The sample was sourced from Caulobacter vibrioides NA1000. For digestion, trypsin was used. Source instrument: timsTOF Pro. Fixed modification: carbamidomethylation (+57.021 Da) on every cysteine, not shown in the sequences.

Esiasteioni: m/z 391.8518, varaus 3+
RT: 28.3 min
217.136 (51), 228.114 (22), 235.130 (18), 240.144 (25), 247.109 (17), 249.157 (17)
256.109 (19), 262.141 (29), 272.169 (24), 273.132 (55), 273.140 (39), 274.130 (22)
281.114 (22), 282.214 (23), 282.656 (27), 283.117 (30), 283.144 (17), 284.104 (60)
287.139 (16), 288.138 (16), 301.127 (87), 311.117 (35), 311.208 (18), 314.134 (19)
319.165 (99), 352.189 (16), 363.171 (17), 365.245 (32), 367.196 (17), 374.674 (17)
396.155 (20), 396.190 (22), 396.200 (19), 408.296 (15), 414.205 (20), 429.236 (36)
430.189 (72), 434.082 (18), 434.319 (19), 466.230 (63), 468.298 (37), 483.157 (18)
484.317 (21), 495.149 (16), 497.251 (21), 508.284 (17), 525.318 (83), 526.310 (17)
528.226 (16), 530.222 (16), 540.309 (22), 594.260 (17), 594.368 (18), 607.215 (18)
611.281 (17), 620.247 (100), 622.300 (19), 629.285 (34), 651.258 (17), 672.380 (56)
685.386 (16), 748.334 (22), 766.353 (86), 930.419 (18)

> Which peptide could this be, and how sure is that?
MLYHYFGDK 0.99

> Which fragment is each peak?
217.136 (a2); 262.141 (y2); 273.132 (b4++); 319.165 (y3); 374.674 (y6-H2O++); 466.230 (y4); 611.281 (y5-H2O); 629.285 (y5); 748.334 (y6-H2O); 766.353 (y6)

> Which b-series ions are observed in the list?
b4.

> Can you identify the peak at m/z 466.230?
m/z 466.230 corresponds to y4, i.e. the last 4 residues (FGDK), charge 1+.

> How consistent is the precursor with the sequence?
By calculation the m/z is 391.8514, which means an error of +0.9 ppm.

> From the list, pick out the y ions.
y2, y3, y4, y5 and y6.